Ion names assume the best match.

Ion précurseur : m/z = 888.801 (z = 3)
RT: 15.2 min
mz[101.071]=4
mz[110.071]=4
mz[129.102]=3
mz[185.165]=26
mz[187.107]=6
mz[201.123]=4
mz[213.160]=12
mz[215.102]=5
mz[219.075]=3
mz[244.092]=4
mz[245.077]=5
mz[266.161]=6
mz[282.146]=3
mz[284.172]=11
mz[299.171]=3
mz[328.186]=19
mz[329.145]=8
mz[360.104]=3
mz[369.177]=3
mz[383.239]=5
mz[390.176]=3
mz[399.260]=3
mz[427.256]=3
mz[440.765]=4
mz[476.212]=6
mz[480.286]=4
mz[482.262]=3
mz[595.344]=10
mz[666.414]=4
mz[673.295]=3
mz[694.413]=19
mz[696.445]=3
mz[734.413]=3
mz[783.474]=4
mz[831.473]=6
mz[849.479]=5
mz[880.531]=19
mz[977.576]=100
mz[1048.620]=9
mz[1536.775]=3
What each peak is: 284.172 is y(2) +HK, 383.239 is y(3) +V, 696.445 is y(6) +SLL, 783.474 is y(7) +S, 880.531 is y(8) +P, 440.765 is y(8)(2+), 977.576 is y(9) +P, 1048.620 is y(10) +A, 213.160 is b(2) +IV, 328.186 is b(3) +D, 427.256 is b(4) +V, 129.102 is y(1)-H2O, 266.161 is y(2)-H2O, 480.286 is y(9)-H2O(2+), 185.165 is a(2), 399.260 is a(4), 187.107 is internal VD-CO, 201.123 is internal SL, 215.102 is internal VD, 244.092 is internal DQ, 245.077 is internal DE, 282.146 is internal PPS, 329.145 is internal DVN, 360.104 is internal DED, 369.177 is internal PPSS, 390.176 is internal NFQ, 476.212 is internal DVNF, 482.262 is internal PPSSL, 595.344 is internal PPSSLL, 101.071 is Q immonium, 110.071 is H immonium
Best candidate: IVDVNFQSLLDEDQAPPSSLLVHK
Assignment confidence: 0.90
Modifications: none; Chemical formula: C119H190N30O39; Intensity explained: 86%; Bonds covered: 10 of 23; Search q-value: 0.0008

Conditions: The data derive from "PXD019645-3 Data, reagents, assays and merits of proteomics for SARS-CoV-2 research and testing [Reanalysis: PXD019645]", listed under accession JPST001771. Sample conditions: material: cells. Proteolytic enzyme: trypsin. Instrument: Orbitrap Fusion Lumos.